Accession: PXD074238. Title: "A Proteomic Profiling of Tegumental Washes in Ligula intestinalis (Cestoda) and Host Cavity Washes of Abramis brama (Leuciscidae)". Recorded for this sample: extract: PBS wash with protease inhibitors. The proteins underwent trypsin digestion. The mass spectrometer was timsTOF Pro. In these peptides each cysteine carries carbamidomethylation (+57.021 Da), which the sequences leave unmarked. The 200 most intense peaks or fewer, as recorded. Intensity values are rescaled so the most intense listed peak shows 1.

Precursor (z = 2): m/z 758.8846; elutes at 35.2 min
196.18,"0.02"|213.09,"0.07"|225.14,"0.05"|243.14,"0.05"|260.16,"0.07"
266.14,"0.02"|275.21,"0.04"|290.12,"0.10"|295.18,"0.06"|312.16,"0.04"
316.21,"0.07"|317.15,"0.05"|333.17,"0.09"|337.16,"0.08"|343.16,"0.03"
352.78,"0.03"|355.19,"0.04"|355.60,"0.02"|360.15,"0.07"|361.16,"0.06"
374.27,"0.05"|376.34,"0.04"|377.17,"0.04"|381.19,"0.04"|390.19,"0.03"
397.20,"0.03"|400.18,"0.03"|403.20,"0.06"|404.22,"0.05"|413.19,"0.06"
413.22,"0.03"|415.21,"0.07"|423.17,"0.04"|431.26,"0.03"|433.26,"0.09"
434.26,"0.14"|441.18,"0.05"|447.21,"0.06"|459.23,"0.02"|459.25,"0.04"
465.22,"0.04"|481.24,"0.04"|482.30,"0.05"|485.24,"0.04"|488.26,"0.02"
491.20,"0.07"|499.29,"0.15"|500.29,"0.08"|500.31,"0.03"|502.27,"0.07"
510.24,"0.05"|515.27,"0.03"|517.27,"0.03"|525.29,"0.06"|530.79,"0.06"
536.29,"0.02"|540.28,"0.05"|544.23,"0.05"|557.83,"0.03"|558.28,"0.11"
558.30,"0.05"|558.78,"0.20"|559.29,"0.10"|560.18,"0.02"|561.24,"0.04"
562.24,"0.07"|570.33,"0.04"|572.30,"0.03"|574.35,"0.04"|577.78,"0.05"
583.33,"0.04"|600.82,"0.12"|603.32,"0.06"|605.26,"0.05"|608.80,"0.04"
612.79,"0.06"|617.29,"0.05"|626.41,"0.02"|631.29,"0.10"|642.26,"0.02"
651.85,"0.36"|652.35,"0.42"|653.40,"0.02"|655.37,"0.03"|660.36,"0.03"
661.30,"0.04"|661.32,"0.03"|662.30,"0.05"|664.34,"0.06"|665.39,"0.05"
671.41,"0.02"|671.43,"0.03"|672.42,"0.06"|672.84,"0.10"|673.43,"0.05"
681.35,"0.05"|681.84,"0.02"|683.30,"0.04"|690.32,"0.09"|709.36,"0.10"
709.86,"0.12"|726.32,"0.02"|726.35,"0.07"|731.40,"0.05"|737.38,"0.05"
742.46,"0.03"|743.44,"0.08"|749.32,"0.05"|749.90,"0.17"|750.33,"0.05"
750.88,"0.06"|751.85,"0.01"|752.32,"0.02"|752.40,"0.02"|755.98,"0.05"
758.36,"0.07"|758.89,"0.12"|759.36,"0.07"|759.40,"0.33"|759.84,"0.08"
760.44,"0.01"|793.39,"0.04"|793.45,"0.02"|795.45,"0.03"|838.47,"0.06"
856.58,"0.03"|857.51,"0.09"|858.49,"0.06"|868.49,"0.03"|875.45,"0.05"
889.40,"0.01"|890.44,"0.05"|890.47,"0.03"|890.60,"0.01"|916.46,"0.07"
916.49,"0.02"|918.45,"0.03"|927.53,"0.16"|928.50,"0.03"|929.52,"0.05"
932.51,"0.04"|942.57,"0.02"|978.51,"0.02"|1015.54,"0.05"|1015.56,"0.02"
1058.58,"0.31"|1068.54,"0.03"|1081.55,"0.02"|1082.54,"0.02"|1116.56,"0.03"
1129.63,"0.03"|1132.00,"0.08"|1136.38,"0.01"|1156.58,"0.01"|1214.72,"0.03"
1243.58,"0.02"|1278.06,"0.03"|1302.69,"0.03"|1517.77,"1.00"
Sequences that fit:
  VDPFMANAPAEVKK (0.90)
Modified residues: none | Elemental formula: C68H109N17O20S | Calculated monoisotopic mass: 1515.7755 Da | Matched intensity: 20% | Cleavages seen: 10 of 13 | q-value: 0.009 | Residues the ladder does not order: N7-A8, A10-E11
Interpreted peaks: y2 at 275.21, b3 at 312.16, y3 at 374.27, b4 at 459.23, y5 at 574.35, y11 2+ at 603.32, y12 2+ at 651.85, y12 2+ 13C at 652.35, y6-H2O at 653.40, b6 at 661.30, y6 at 671.41, y13 2+ at 709.36, y13 2+ 13C at 709.86, precursor-H2O 2+ at 749.90, y8-H2O at 838.47, y9 at 927.53, y10 at 1058.58, y12 at 1302.69